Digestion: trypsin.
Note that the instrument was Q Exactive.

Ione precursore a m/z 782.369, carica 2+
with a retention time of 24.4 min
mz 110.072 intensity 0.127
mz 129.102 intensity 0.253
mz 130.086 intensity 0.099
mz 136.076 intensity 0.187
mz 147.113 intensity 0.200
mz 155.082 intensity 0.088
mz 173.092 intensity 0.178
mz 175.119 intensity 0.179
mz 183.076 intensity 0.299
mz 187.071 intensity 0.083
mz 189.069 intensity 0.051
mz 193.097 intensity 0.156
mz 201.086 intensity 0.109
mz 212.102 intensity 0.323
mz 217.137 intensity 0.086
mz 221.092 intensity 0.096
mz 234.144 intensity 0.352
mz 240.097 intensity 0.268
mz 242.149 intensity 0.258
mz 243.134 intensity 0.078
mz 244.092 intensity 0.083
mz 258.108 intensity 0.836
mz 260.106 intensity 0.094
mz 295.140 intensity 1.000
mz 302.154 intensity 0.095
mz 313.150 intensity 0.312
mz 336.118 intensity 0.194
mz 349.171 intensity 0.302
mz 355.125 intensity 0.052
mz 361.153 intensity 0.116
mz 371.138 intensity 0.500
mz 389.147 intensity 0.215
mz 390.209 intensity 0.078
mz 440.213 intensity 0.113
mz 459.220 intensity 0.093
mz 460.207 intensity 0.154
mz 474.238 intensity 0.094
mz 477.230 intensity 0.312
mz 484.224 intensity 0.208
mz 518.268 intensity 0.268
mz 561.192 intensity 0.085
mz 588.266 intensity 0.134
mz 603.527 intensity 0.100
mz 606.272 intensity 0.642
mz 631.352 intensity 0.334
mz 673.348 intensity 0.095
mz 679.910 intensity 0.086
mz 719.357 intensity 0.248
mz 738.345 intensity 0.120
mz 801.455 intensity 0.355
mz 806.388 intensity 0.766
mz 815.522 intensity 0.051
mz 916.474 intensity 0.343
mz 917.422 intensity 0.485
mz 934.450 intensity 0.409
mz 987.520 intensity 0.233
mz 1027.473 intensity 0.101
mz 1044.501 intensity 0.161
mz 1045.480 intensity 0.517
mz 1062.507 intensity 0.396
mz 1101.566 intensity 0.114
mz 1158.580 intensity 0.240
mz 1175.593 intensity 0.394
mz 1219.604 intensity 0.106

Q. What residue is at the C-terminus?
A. Lysine (K).

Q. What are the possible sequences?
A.
- EAGMLQQSIEQDSK | 99%

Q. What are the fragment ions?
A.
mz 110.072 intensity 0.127 [?]
mz 129.102 intensity 0.253 [y1-H2O]
mz 130.086 intensity 0.099 [y1-NH3]
mz 136.076 intensity 0.187 [?]
mz 147.113 intensity 0.200 [y1]
mz 155.082 intensity 0.088 [?]
mz 173.092 intensity 0.178 [a2]
mz 175.119 intensity 0.179 [?]
mz 183.076 intensity 0.299 [b2-H2O]
mz 187.071 intensity 0.083 [?]
mz 189.069 intensity 0.051 [internal-GM]
mz 193.097 intensity 0.156 [?]
mz 201.086 intensity 0.109 [b2]
mz 212.102 intensity 0.323 [?]
mz 217.137 intensity 0.086 [?]
mz 221.092 intensity 0.096 [?]
mz 234.144 intensity 0.352 [y2]
mz 240.097 intensity 0.268 [b3-H2O]
mz 242.149 intensity 0.258 [internal-LQ]
mz 243.134 intensity 0.078 [internal-IE]
mz 244.092 intensity 0.083 [internal-QD]
mz 258.108 intensity 0.836 [b3]
mz 260.106 intensity 0.094 [internal-AGM]
mz 295.140 intensity 1.000 [?]
mz 302.154 intensity 0.095 [internal-GML]
mz 313.150 intensity 0.312 [?]
mz 336.118 intensity 0.194 [?]
mz 349.171 intensity 0.302 [y3]
mz 355.125 intensity 0.052 [?]
mz 361.153 intensity 0.116 [a4]
mz 371.138 intensity 0.500 [b4-H2O]
mz 389.147 intensity 0.215 [b4]
mz 390.209 intensity 0.078 [?]
mz 440.213 intensity 0.113 [?]
mz 459.220 intensity 0.093 [y4-H2O]
mz 460.207 intensity 0.154 [y4-NH3]
mz 474.238 intensity 0.094 [?]
mz 477.230 intensity 0.312 [y4]
mz 484.224 intensity 0.208 [b5-H2O]
mz 518.268 intensity 0.268 [?]
mz 561.192 intensity 0.085 [?]
mz 588.266 intensity 0.134 [y5-H2O]
mz 603.527 intensity 0.100 [?]
mz 606.272 intensity 0.642 [y5]
mz 631.352 intensity 0.334 [?]
mz 673.348 intensity 0.095 [?]
mz 679.910 intensity 0.086 [?]
mz 719.357 intensity 0.248 [y6]
mz 738.345 intensity 0.120 [?]
mz 801.455 intensity 0.355 [?]
mz 806.388 intensity 0.766 [y7]
mz 815.522 intensity 0.051 [?]
mz 916.474 intensity 0.343 [?]
mz 917.422 intensity 0.485 [y8-NH3]
mz 934.450 intensity 0.409 [y8]
mz 987.520 intensity 0.233 [?]
mz 1027.473 intensity 0.101 [?]
mz 1044.501 intensity 0.161 [y9-H2O]
mz 1045.480 intensity 0.517 [y9-NH3]
mz 1062.507 intensity 0.396 [y9]
mz 1101.566 intensity 0.114 [?]
mz 1158.580 intensity 0.240 [?]
mz 1175.593 intensity 0.394 [y10]
mz 1219.604 intensity 0.106 [?]